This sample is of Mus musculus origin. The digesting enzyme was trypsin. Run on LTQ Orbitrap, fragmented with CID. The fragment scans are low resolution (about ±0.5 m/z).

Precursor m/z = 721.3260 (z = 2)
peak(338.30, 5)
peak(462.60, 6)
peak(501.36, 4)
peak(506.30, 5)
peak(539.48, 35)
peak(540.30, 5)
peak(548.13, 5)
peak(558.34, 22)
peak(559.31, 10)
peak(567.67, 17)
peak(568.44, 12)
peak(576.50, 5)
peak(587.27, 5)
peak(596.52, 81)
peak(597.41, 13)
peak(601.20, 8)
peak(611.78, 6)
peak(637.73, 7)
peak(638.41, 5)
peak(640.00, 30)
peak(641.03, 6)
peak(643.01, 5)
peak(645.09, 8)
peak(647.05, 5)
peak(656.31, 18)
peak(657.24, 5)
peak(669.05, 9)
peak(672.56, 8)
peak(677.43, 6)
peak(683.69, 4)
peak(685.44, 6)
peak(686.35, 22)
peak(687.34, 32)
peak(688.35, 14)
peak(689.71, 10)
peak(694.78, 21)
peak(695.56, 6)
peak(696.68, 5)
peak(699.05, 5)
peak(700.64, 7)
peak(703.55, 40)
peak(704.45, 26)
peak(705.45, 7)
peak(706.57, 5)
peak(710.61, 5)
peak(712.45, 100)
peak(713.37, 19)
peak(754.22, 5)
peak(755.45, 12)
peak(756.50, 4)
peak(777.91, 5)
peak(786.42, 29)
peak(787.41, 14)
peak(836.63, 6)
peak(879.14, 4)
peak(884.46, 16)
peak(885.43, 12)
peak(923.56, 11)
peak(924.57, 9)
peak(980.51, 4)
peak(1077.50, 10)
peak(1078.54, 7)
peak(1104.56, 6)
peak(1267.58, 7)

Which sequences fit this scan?
- YSGGPGHVEGYYR: secure

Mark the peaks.
338.30 is y2, 539.48 is y9++, 558.34 is y4, 559.31 is y4 isotope, 567.67 is y10++, 596.52 is y11++, 638.41 is b7-H2O, 640.00 is y12++, 656.31 is b7, 657.24 is b7 isotope, 687.34 is y5, 688.35 is y5 isotope, 712.45 is precursor-H2O++, 755.45 is b8, 756.50 is b8 isotope, 786.42 is y6, 787.41 is y6 isotope, 884.46 is b9, 923.56 is y7, 980.51 is y8, 1077.50 is y9, 1078.54 is y9 isotope, 1104.56 is b11, 1267.58 is b12

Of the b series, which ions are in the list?
b7, b8, b9, b11 and b12.

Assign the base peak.
The peak at m/z 712.45 is the ion precursor-H2O++, which here means the whole peptide after loss of water.